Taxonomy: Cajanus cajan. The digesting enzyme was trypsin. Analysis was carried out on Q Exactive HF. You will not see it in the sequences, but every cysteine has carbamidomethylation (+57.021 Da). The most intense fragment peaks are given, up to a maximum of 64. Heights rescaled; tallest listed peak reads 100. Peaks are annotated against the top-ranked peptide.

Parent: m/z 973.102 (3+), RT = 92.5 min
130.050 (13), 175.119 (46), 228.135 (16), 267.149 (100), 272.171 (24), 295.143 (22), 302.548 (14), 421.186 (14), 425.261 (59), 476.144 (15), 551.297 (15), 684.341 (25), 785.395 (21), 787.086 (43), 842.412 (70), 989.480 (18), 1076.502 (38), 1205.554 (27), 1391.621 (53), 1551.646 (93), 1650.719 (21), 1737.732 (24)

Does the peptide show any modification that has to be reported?
Negative.

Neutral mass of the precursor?
Neutral mass = 3 × (m/z − 1.00728) = 2916.284 Da.

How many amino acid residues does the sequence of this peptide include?
Residues: 27.

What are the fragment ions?
mz,ion
175.119,y1 +R
425.261,y3 +HI
684.341,y6 +GSD
785.395,y7 +T
842.412,y8 +G
989.480,y9 +F
1076.502,y10 +S
1205.554,y11 +E
1391.621,y13 +GE
1551.646,y14 +C
1650.719,y15 +V
295.143,b2 +FF
267.149,a2
228.135,internal NL
476.144,internal CGEE

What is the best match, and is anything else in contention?
FFGNLMDAGNLSVCGEESFGTGSDHIR
Confidence: confident

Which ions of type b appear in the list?
b2.